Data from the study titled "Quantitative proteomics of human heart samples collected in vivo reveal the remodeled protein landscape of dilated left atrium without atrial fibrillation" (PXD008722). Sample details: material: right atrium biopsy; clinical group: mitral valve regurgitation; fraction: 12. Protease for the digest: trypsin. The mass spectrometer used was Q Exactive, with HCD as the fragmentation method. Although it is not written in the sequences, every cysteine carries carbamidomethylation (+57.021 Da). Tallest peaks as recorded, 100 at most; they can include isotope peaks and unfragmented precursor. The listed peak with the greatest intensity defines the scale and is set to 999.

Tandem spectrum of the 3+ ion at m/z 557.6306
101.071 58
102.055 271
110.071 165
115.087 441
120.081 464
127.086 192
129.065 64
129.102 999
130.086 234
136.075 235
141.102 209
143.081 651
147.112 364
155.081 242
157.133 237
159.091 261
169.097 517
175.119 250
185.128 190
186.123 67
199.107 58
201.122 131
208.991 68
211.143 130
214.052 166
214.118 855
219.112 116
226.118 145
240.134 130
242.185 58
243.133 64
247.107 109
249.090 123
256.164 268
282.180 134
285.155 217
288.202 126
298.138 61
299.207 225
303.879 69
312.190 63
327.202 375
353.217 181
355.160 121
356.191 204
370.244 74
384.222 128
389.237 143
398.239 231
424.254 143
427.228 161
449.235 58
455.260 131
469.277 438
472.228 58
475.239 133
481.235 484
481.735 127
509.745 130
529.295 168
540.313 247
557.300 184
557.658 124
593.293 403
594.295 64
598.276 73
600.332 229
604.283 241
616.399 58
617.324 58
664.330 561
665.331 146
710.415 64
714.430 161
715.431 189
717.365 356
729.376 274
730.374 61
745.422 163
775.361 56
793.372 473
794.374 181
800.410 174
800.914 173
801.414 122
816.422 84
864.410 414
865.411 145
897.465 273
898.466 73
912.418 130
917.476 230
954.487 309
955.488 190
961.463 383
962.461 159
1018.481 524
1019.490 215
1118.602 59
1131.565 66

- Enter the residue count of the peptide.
  18 amino acid residues.

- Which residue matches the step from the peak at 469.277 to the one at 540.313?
  The peaks are 71.036 apart, matching alanine (A) with residue mass 71.037.

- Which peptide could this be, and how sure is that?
  AAALAAALGPAEAGM[Oxidation]LEK [99%]

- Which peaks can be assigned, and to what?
  129.102 y1-H2O | 214.118 b3 | 143.081 b2 | 664.330 y6 | 1018.481 y10 | 169.097 internal-PA | 481.235 y9++ | 793.372 y7 | 115.087 a2 | 469.277 b6 | 864.410 y8 | 593.293 y5 | 961.463 y9 | 327.202 b4 | 147.112 y1 | 954.487 y10-CH4SO | 729.376 y15++ | 897.465 y9-CH4SO | 102.055 imm E | 256.164 internal-AAL | 540.313 b7 | 155.081 internal-GP | 157.133 internal-AL-CO | 130.086 y1-NH3 | 398.239 b5 | 600.332 y6-CH4SO | 299.207 a4 | 1019.490 y10 M+1 | 141.102 internal-PA-CO | 127.086 internal-GP-CO | 185.128 internal-AL | 955.488 y10-CH4SO M+1 | 794.374 y7 M+1 | 800.410 y8-CH4SO | 529.295 y5-CH4SO | 962.461 y9 M+1 | 665.331 y6 M+1 | 226.118 internal-GPA | 865.411 y8 M+1 | 389.237 y3 | 509.745 y10++ | 481.735 y9++ M+1 | 801.414 y8-CH4SO M+1 | 355.160 internal-GPAE | 370.244 a5 | 898.466 y9-CH4SO M+1 | 186.123 a3 | 1131.565 y11 | 129.065 internal-AG | 594.295 y5 M+1 | 243.133 internal-LE | 710.415 b9 | 298.138 internal-PAE | 449.235 y9-CH4SO++ | 472.228 y9-H2O++ | 101.071 internal-AG-CO | 775.361 y7-H2O

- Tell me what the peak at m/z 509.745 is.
  m/z 509.745 is identified as y10++, representing the last 10 residues (GPAEAGMLEK), charge 2+.

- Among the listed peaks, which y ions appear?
  y1, y3, y5, y6, y7, y8, y9, y10, y11 and y15.

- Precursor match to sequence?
  Calculation gives m/z 557.6309, hence an error of -0.6 ppm.